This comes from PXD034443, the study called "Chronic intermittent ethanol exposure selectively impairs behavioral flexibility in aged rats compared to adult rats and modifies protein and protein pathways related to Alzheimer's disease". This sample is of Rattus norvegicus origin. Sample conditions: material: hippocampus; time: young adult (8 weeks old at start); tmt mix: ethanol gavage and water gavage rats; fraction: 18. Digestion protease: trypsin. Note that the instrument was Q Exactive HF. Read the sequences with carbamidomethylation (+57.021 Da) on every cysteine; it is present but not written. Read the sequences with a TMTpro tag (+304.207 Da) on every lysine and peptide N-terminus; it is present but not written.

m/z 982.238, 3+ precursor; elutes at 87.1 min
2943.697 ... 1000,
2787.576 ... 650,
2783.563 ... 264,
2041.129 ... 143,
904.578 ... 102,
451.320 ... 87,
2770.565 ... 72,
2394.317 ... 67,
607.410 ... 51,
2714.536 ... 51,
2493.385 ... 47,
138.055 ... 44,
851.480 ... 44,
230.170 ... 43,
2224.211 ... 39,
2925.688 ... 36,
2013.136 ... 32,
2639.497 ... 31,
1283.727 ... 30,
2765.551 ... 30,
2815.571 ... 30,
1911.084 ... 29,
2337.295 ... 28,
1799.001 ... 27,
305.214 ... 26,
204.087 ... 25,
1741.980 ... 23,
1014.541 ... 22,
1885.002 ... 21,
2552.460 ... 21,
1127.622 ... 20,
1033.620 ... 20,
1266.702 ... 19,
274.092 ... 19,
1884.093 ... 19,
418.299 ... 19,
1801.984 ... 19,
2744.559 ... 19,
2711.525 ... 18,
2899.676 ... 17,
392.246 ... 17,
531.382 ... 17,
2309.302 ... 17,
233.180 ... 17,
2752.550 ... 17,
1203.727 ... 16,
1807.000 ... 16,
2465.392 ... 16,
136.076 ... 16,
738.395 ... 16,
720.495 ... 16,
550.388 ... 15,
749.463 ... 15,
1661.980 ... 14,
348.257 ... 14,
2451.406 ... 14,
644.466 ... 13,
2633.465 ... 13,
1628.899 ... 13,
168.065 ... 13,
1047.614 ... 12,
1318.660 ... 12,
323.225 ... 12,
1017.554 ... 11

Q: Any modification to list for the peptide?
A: The answer is no.

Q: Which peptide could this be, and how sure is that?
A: STSASLYIRPTFIGIEPSLGVK (confident)

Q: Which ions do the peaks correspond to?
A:
y_1 451.320
y_2 550.388
y_3 607.410
y_4 720.495
y_6 904.578
y_7 1033.620
y_9 1203.727
y_13 1661.980
y_16²⁺ 1047.614
b_1 392.246
b_5 738.395
b_6 851.480
b_7 1014.541
b_8 1127.622
b_9 1283.727
b_12 1628.899
b_13 1741.980
b_14 1799.001
b_16 2041.129
b_9-NH3 1266.702
a_16 2013.136
imm Y 136.076
whole tag 305.214

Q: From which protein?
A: Branched-chain-amino-acid aminotransferase, cytosolic (Bcat1, P54690), residues 180 to 201; number of other genes with the same peptide: 1.

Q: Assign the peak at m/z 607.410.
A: The peak at m/z 607.410 belongs to y_3, i.e. the last 3 residues (GVK), charge 1+.